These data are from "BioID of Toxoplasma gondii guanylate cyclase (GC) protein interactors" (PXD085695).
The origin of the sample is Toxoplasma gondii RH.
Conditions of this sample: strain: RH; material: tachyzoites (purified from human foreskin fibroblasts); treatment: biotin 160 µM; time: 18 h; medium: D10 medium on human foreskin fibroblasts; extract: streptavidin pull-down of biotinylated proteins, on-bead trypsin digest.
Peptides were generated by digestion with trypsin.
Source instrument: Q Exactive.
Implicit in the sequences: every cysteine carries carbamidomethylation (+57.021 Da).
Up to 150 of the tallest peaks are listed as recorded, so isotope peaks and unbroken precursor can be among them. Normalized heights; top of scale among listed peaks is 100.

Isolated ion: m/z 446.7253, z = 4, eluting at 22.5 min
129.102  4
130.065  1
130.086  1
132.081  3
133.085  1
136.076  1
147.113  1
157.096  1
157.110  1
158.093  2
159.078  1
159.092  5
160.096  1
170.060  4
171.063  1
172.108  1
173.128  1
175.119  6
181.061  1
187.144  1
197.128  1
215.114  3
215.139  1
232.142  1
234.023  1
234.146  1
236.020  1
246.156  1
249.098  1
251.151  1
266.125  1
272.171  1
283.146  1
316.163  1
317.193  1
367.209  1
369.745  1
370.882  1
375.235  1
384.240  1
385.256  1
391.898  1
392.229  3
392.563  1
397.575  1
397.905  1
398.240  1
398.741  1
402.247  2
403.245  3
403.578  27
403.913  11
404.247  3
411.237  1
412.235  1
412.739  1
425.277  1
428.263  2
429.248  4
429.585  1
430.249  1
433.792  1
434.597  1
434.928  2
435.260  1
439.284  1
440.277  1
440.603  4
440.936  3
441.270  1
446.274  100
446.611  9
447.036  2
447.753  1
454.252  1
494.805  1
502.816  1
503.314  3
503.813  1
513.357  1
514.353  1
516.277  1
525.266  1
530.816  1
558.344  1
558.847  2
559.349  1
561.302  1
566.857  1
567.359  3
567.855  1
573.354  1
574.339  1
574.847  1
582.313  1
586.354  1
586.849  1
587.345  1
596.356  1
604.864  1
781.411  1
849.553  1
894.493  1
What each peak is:
mz,ion
157.110,y1-H2O
158.093,y1-NH3
175.119,y1
246.156,y2
283.146,y5-NH3^2
317.193,y3
454.252,y4
516.277,y9^2
582.313,y5
781.411,y7
894.493,y8
Ranking:
#1 ENMLHQHLAQQHAAR | strong
Modified residues: none | Elemental formula: C74H118N28O22S | Monoisotopic mass: 1782.8696 Da | Share of listed intensity explained: 5% | Cleavages seen: 8 of 14 | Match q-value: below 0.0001 | Residues whose order the peaks leave open: E1-Q6, A9-Q10